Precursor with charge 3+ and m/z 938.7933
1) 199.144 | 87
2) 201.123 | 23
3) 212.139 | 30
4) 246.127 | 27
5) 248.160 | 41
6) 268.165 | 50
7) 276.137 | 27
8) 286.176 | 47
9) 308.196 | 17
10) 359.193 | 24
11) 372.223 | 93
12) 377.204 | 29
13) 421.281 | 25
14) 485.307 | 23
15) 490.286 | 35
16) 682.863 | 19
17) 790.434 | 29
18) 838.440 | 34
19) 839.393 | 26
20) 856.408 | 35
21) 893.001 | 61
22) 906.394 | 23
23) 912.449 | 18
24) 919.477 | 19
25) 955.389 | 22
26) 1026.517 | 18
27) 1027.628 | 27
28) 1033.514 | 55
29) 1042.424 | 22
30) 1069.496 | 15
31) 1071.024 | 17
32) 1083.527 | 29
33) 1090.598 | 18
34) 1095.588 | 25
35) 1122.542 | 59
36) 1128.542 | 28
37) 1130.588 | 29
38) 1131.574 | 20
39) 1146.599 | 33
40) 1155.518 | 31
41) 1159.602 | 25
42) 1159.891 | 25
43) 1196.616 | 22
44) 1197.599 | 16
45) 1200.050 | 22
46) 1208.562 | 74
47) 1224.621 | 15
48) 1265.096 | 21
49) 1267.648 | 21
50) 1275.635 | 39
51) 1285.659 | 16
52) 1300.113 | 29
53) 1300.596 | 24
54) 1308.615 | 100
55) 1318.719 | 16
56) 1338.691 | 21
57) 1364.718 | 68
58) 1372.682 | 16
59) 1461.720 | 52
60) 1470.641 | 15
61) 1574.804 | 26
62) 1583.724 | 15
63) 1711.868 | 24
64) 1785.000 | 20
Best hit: VVSLC(cam)DDNSLHLWEINENSVIETK
Estimated confidence: 99%
Chemical formula: C121H192N32O43S | Intensity explained: 45% | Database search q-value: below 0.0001
Peaks accounted for:
1) 199.144 | 87 b2
2) 201.123 | 23 internal SL
3) 212.139 | 30 unassigned
4) 246.127 | 27 unassigned
5) 248.160 | 41 y2
6) 268.165 | 50 b3-H2O
7) 276.137 | 27 unassigned
8) 286.176 | 47 b3
9) 308.196 | 17 unassigned
10) 359.193 | 24 y3-H2O
11) 372.223 | 93 unassigned
12) 377.204 | 29 y3
13) 421.281 | 25 unassigned
14) 485.307 | 23 unassigned
15) 490.286 | 35 y4
16) 682.863 | 19 unassigned
17) 790.434 | 29 y7
18) 838.440 | 34 unassigned
19) 839.393 | 26 unassigned
20) 856.408 | 35 unassigned
21) 893.001 | 61 unassigned
22) 906.394 | 23 unassigned
23) 912.449 | 18 unassigned
24) 919.477 | 19 y8
25) 955.389 | 22 unassigned
26) 1026.517 | 18 unassigned
27) 1027.628 | 27 unassigned
28) 1033.514 | 55 y9
29) 1042.424 | 22 unassigned
30) 1069.496 | 15 unassigned
31) 1071.024 | 17 y18^2
32) 1083.527 | 29 unassigned
33) 1090.598 | 18 unassigned
34) 1095.588 | 25 unassigned
35) 1122.542 | 59 unassigned
36) 1128.542 | 28 y19^2
37) 1130.588 | 29 unassigned
38) 1131.574 | 20 unassigned
39) 1146.599 | 33 y10
40) 1155.518 | 31 unassigned
41) 1159.602 | 25 unassigned
42) 1159.891 | 25 unassigned
43) 1196.616 | 22 unassigned
44) 1197.599 | 16 unassigned
45) 1200.050 | 22 y20-NH3^2
46) 1208.562 | 74 y20^2
47) 1224.621 | 15 unassigned
48) 1265.096 | 21 y21^2
49) 1267.648 | 21 unassigned
50) 1275.635 | 39 y11
51) 1285.659 | 16 unassigned
52) 1300.113 | 29 y22-NH3^2
53) 1300.596 | 24 unassigned
54) 1308.615 | 100 y22^2
55) 1318.719 | 16 unassigned
56) 1338.691 | 21 unassigned
57) 1364.718 | 68 unassigned
58) 1372.682 | 16 unassigned
59) 1461.720 | 52 y12
60) 1470.641 | 15 unassigned
61) 1574.804 | 26 y13
62) 1583.724 | 15 unassigned
63) 1711.868 | 24 y14
64) 1785.000 | 20 unassigned

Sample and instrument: Derived from Nasonia vitripennis. The proteins had been digested by trypsin. Instrument = Q Exactive HF.